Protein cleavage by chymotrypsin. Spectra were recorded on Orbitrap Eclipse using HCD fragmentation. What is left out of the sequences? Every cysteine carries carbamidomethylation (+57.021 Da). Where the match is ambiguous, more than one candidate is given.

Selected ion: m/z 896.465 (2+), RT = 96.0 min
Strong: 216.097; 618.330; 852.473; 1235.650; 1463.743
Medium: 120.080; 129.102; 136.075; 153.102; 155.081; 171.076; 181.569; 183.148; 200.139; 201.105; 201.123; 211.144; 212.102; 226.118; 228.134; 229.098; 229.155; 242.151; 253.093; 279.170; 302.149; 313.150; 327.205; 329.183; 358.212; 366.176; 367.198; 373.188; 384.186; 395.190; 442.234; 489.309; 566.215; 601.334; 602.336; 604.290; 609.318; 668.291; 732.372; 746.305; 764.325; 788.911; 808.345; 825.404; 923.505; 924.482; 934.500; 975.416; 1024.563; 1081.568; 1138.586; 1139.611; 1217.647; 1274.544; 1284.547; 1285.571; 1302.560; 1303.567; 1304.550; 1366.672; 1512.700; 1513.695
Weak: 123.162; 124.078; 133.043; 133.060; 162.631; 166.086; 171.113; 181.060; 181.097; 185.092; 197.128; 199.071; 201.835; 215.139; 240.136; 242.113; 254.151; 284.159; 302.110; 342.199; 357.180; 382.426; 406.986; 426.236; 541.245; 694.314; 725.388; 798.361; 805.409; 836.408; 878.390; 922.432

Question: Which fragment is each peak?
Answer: 1235.65: y12, 1463.74: y14, 216.10: b2, 852.47: y7, 618.33: y12^2, 211.14: int LP, 183.15: int LP-CO, 302.15: y2, 329.18: b3, 155.08: int PG, 1366.67: y13, 201.11: int PM-CO, 788.91: y15^2, 923.51: y8, 1081.57: y10, 212.10: int PGG, 1024.56: y9, 384.19: int PGGTA, 313.15: int PGGT, 1217.65: y12-H2O, 229.10: int PM, 1138.59: y11, 732.37: y14^2, 242.15: int QL, 609.32: y12-H2O^2, 199.07: b2-NH3, 541.25: int PMPGGT, 922.43: b10-H2O, 426.24: b4, 694.31: b7-NH3, 185.09: int PS

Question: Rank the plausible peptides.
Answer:
1) SQLPMPGGTAPSPLRPW: 99%

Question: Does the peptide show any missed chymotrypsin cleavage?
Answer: The count is 1, after L14.

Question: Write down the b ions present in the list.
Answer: b2, b3 and b4.

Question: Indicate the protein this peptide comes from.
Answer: Synapsin-3 (SYN3, O14994), residues 394 to 410.